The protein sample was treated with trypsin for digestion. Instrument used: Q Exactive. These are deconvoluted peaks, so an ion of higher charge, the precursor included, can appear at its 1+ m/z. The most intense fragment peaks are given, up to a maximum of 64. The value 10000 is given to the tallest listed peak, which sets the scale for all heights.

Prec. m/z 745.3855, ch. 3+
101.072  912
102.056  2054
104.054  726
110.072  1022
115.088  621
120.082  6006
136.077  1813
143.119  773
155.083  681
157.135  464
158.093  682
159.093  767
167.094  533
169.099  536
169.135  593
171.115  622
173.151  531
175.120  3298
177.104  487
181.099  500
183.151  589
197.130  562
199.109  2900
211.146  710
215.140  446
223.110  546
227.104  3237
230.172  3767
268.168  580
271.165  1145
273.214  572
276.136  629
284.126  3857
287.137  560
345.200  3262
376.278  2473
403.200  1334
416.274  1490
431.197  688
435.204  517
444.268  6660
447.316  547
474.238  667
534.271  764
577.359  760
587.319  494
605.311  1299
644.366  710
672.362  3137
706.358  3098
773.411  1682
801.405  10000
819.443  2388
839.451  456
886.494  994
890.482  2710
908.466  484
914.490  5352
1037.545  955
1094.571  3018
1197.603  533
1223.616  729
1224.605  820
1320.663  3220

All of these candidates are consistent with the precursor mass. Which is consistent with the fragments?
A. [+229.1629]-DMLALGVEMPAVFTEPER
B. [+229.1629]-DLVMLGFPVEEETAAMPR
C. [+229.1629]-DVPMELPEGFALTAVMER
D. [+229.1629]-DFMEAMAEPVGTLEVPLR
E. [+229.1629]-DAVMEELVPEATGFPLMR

C ([+229.1629]-DVPMELPEGFALTAVMER). Matched b and y ion counts: 2 for A, 2 for B, 17 for C, 2 for D and 2 for E.

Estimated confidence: 0.99
Marked peaks:
* 801.405 = b5
* 444.268 = b2
* 120.082 = immonium F
* 914.490 = b6
* 284.126 = int PEG
* 230.172 = intact tag
* 175.120 = y1
* 345.200 = b1
* 227.104 = int PE
* 1320.663 = y12
* 672.362 = b4
* 706.358 = y6
* 1094.571 = y10
* 199.109 = int PE-28
* 890.482 = y8
* 819.443 = y7
* 102.056 = immonium E
* 773.411 = a5
* 416.274 = a2
* 403.200 = int TAVM
* 605.311 = y5
* 886.494 = a6
* 1037.545 = y9
* 143.119 = int AV-28
* 534.271 = y4
* 1223.616 = y11
* 104.054 = immonium M
* 211.146 = int LP
* 644.366 = a4
* 431.197 = int PEGF
* 158.093 = y1-17
* 276.136 = int GFA
* 171.115 = int AV
* 169.135 = int VP-28
* 183.151 = int LP-28
* 197.130 = int VP
* 287.137 = y2-17
* 1197.603 = b9
* 435.204 = y3
* 215.140 = int LT